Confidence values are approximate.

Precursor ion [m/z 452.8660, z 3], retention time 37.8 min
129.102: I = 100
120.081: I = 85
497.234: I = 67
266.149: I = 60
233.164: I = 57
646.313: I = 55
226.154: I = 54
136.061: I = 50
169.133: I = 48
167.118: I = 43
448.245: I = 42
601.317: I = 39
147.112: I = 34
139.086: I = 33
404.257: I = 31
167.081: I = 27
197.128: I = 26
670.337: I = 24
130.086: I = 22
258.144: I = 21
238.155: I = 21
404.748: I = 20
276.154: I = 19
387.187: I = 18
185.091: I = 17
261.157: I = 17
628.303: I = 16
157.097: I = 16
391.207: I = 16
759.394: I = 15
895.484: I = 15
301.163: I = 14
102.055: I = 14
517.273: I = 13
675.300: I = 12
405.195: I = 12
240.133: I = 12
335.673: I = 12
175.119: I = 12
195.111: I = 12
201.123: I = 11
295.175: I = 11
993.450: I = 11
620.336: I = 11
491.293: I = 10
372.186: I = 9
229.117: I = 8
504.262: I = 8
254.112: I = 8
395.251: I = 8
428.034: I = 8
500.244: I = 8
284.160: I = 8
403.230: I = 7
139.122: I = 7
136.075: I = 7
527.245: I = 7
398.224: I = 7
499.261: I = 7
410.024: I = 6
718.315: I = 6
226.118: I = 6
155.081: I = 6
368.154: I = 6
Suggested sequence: S[+79.9663]PVPKS[+79.9663]PVEEK - confident, 99%
Monoisotopic mass: 1355.5775 Da; Matched intensity: 41%; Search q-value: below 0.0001
Marked peaks:
y1-H2O 129.102
y8²⁺ 497.234
b3-H3PO4 266.149
y8-H3PO4²⁺ 448.245
y5 601.317
y1 147.112
b2-H3PO4 167.081
y6-H3PO4 670.337
y1-NH3 130.086
y2-H2O 258.144
y2 276.154
y3-H2O 387.187
y8-H3PO4 895.484
y5²⁺ 301.163
imm(E) 102.055
y3 405.195
y6-H3PO4²⁺ 335.673
y8 993.450
b5-H3PO4 491.293
y4 504.262
int. PKS[+79.9663]PVE 718.315

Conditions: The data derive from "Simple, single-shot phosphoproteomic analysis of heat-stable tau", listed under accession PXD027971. The study's record names Macaca mulatta and Rattus norvegicus. Conditions of this sample: material: dorsolateral prefrontal cortex; time: 28.6 years of age; age group: aged; extract: heat-stable fraction, TiO2 phosphopeptide enrichment. Proteins were subjected to digestion with trypsin. Source instrument: Q Exactive.